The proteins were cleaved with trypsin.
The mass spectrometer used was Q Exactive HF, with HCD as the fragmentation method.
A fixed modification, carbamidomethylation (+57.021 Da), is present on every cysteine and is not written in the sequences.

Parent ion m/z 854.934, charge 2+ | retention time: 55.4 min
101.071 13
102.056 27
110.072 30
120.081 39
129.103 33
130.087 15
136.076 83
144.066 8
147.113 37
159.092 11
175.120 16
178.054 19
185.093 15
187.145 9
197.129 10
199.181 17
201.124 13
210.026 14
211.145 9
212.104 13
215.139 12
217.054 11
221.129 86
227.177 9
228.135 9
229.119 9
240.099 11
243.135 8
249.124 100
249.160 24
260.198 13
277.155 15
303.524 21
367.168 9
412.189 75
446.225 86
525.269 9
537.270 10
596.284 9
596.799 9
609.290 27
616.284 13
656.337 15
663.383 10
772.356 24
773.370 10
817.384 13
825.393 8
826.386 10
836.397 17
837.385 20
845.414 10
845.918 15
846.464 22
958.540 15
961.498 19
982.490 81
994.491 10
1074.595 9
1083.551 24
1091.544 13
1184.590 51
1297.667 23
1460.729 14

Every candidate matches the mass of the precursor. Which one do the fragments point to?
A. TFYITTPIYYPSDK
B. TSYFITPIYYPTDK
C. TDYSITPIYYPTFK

A (TFYITTPIYYPSDK). Match counts for b and y ions: 12 for A, 1 for B and 1 for C.

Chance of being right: 99%
Fragment assignments: immonium F at 120.081; y1-H2O+ at 129.103; y1-NH3+ at 130.087; immonium Y at 136.076; y1+ at 147.113; internal PS at 185.093; internal IT-CO at 187.145; internal IT-H2O at 197.129; internal PI at 211.145; internal IT at 215.139; a2+ at 221.129; b2+ at 249.124; internal YI-CO at 249.160; internal YI at 277.155; b3+ at 412.189; y4+ at 446.225; b4+ at 525.269; internal PIYY at 537.270; y5+ at 609.290; y6+ at 772.356; parent-H2O++ at 845.918; y8+ at 982.490; y9+ at 1083.551; y10+ at 1184.590; y11+ at 1297.667; y12+ at 1460.729